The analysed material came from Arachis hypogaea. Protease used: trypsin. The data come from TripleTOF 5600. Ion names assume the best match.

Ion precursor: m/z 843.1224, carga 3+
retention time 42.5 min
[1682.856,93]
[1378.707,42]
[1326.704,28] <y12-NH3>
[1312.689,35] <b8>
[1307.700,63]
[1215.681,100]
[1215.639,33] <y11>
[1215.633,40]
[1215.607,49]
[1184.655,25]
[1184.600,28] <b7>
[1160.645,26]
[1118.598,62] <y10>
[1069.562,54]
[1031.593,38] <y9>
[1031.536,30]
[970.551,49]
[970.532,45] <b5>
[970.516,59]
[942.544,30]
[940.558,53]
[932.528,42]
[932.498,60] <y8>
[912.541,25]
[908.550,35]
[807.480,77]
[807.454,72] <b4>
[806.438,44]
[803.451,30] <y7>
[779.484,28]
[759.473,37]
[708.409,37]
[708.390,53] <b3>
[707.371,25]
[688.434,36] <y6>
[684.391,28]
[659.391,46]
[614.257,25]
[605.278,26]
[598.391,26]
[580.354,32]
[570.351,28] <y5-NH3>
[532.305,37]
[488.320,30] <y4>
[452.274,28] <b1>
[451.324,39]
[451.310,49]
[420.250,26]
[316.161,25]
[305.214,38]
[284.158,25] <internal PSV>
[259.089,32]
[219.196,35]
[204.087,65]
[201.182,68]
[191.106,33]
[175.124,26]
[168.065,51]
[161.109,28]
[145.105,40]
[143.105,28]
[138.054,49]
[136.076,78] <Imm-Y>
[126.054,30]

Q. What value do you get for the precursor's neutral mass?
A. Evaluating 3 × (m/z − 1.00728) gives 2526.345 Da.

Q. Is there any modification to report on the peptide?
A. Yes, report an iTRAQ 8-plex tag on the N-terminus.

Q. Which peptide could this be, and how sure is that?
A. (itraq8)-FQQVYVDQPSVEDTVSILR, probability 0.99